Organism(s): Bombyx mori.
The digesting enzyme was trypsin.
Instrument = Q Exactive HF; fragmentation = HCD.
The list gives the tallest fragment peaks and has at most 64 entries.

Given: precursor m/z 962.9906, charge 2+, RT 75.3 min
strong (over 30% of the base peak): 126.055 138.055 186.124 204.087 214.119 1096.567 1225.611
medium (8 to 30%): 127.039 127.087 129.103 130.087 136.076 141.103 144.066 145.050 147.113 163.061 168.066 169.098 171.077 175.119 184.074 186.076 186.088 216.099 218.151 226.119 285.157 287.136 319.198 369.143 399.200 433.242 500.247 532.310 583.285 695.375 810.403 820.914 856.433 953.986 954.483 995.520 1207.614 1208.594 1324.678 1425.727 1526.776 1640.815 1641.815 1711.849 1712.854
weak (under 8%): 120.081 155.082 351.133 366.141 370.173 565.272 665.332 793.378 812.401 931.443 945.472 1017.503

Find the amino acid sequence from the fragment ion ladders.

The precursor is at m/z 962.9906, its charge is 2+, and its neutral mass is 1923.967 Da.

The y-ion series, read from the C-terminus, with a start of 19.018 (water plus a proton):
y1 147.113: +128.095 = K
y2 218.151: +71.038 = A
y3 319.198: +101.047 = T
y4 433.242: +114.044 = N
y5 532.310: +99.068 = V
y6 695.375: +163.065 = Y
y7 810.403: +115.028 = D
y9 995.520: +185.117 = possibly G + K (order not shown)
y10 1096.567: +101.047 = T
y11 1225.611: +129.044 = E
y12 1324.678: +99.067 = V
y13 1425.727: +101.049 = T
y14 1526.776: +101.049 = T
y15 1640.815: +114.039 = N
y16 1711.849: +71.034 = A
Remainder from the last y ion to MH+: 213.12 = possibly G + R, or N + V (order not shown)

b ladder, starting at 1.007 for a proton, read from the N-terminus:
b2 214.119: +213.112 = possibly G + R, or N + V (order not shown)
b3 285.157: +71.038 = A
b4 399.200: +114.043 = N
b5 500.247: +101.047 = T

Reading, N- to C-terminus: {213.112}ANTTVET{185.117}DYVNTAK (unresolved stretches are given as masses).

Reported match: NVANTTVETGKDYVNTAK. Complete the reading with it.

- NV: calculated 213.111, observed 213.112
- GK: calculated 185.116, observed 185.117
Its calculated mass is 1923.954 Da, and the precursor gives 1923.967.

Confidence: 99%
Fragment matches:
129.10  y1-H2O
130.09  y1-NH3
136.08  Y immonium
147.11  y1
186.09  AN internal
186.12  a2
214.12  b2
216.10  NT internal
218.15  y2
285.16  b3
287.14  ANT internal
319.20  y3
399.20  b4
433.24  y4
500.25  b5
532.31  y5
583.29  b6-H2O
695.38  y6
793.38  y7-NH3
810.40  y7
812.40  y15-NH3++
820.91  y15++
856.43  y16++
953.99  precursor-H2O++
954.48  precursor-NH3++
995.52  y9
1096.57  y10
1208.59  y11-NH3
1225.61  y11
1324.68  y12
1425.73  y13
1526.78  y14
1640.82  y15
1641.82  y15 isotope
1711.85  y16
1712.85  y16 isotope